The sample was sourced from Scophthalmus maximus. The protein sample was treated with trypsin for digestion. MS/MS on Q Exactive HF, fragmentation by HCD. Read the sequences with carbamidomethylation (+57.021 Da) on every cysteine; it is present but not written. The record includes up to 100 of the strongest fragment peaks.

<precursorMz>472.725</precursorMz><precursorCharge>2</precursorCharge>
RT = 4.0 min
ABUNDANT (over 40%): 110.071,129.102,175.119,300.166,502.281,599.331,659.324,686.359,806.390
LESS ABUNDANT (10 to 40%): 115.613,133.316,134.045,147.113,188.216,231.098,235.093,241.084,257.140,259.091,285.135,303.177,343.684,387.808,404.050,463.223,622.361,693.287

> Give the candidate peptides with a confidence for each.
EESPAQQR
Posterior probability: 0.99

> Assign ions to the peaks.
175.119: y(1), 303.177: y(2), 502.281: y(4), 599.331: y(5), 300.166: y(5)^2, 686.359: y(6), 343.684: y(6)^2, 259.091: b(2), 241.084: b(2)-H2O, 231.098: a(2)

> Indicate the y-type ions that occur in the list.
y1, y2, y4, y5 and y6.

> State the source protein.
Putative thyroid hormone receptor-associated protein 3-like (SMAX5B_015562, A0A2U9CXN5), residues 519 to 526; number of other genes with the same peptide: 2.

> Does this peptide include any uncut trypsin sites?
The peptide contains none.